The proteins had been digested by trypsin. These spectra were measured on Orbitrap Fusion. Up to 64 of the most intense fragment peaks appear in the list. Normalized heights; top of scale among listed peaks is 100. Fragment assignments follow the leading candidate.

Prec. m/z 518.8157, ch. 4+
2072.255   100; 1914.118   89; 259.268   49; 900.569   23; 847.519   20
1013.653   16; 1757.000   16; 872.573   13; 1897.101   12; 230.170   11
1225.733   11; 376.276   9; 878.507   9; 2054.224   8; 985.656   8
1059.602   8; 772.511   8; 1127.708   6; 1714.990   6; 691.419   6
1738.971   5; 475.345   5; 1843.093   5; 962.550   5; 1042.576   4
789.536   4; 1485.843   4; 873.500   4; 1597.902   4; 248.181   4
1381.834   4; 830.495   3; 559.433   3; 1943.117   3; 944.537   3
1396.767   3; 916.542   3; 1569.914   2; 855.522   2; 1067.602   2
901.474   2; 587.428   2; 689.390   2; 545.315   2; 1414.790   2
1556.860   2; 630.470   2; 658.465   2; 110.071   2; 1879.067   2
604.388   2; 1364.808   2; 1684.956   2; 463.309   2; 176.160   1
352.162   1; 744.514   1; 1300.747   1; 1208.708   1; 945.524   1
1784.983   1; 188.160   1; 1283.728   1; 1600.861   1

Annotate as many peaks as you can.
y1+ at 376.276; y2+ at 475.345; y3+ at 604.388; y4+ at 691.419; y5+ at 847.519; y6+ at 962.550; y7+ at 1059.602; y9+ at 1300.747; y10+ at 1414.790; b1+ at 587.428; b2+ at 658.465; b3+ at 772.511; b4+ at 900.569; b5+ at 1013.653; b7+ at 1225.733; b8+ at 1381.834; b10+ at 1597.902; y5-NH3+ at 830.495; y6-H2O+ at 944.537; y6-NH3+ at 945.524; y7-NH3+ at 1042.576; y9-NH3+ at 1283.728; y10-H2O+ at 1396.767; b7-NH3+ at 1208.708; b8-NH3+ at 1364.808; a1+ at 559.433; a2+ at 630.470; a3+ at 744.514; a4+ at 872.573; a5+ at 985.656; a10+ at 1569.914; parent+ at 2072.255; whole tag at 230.170

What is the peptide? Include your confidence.
(+229.16)-K(+229.16)ANQLPDRSEVK(+229.16) (99%)

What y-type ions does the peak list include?
y1, y2, y3, y4, y5, y6, y7, y9 and y10.

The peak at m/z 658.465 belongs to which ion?
m/z 658.465: b2+, the first 2 residues (KA), charge 1+.